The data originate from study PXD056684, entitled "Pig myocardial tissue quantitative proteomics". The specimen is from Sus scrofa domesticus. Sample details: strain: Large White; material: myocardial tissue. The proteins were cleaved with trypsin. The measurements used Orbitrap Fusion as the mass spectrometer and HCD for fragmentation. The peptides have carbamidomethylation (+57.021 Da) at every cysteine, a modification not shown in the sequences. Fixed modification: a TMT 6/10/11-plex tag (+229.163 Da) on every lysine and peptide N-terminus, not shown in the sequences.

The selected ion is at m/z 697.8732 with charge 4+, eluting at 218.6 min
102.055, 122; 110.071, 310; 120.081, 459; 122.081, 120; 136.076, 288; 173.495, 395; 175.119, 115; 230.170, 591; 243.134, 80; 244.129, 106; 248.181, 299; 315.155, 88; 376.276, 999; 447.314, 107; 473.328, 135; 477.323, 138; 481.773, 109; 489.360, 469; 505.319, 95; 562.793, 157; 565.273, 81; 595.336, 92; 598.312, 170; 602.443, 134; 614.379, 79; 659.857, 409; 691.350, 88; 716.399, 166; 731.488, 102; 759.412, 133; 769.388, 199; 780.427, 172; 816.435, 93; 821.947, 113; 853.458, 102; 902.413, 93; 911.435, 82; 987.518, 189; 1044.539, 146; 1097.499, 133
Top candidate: MEKDLNELQTLIEAHFENR - 0.90
Modified residues: only the fixed ones; Chemical formula: C116[13C]8H200N30[15N]2O38S; Theoretical neutral mass: 2787.4631 Da; Precursor error: +0.2 ppm; Matched intensity: 36%; Cleavages seen: 8 of 18; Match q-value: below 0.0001; Species: Sus scrofa; Order not shown by the fragments: M1-D4, L5-N6, T10-I12, E13-H15, F16-N18
Assigned peaks:
230.170 → cleaved tag
120.081 → Imm-F
659.857 → b7++
110.071 → Imm-H
780.427 → b9++
716.399 → b8++
102.055 → Imm-E
175.119 → y1
821.947 → b10-H2O++
481.773 → b4++
902.413 → y7
595.336 → b6++
565.273 → y4